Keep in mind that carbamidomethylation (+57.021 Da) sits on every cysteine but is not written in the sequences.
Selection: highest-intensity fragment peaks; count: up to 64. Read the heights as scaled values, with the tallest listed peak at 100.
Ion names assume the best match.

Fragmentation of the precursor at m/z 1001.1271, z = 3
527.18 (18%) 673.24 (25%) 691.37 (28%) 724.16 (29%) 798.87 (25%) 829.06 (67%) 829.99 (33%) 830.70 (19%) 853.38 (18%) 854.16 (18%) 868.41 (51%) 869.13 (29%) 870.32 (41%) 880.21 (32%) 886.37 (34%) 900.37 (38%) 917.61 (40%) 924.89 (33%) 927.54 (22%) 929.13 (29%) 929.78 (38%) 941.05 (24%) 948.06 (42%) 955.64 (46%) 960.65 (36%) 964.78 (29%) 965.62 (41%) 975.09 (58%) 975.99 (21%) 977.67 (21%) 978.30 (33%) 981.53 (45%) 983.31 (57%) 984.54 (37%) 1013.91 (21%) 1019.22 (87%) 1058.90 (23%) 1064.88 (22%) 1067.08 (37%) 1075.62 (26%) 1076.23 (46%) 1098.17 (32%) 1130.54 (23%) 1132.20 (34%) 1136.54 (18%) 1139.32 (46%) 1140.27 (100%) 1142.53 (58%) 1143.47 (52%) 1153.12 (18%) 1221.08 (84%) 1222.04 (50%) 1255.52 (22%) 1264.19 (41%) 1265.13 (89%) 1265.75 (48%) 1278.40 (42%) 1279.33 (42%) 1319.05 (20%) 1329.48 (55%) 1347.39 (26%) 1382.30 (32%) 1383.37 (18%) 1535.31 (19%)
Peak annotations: 868.41 = y16++, 924.89 = y17++ +L, 1019.22 = y19++ +ST, 1075.62 = y20++ +L, 1221.08 = y22++ +YQ, 886.37 = y24+++ +QS, 929.13 = y25+++ +E, 724.16 = b6, 1136.54 = b10-NH3
Top hit: TDEQSYQLSTLTVTSPSNHNGDTSQYK (90%)
Elemental formula: C125H193N35O51
Calculated mass: 3000.3585 Da
Mass error: +0.3 ppm
Share of listed intensity explained: 16%
Backbone bonds with an ion: 8 of 26
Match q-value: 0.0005
Precursor neutral mass: 3000.359 Da
Residues whose order the peaks leave open: T1-D2, Q4-S5, S9-T10, T12-K27

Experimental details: The sample was taken from Ceratopteris richardii. Sample details: run type: fraction series; material: frond extract; extract: native extract, size exclusion chromatography. The protein sample was treated with trypsin for digestion. These spectra were measured on Orbitrap Fusion. Fragment m/z values are accurate only to about 0.5.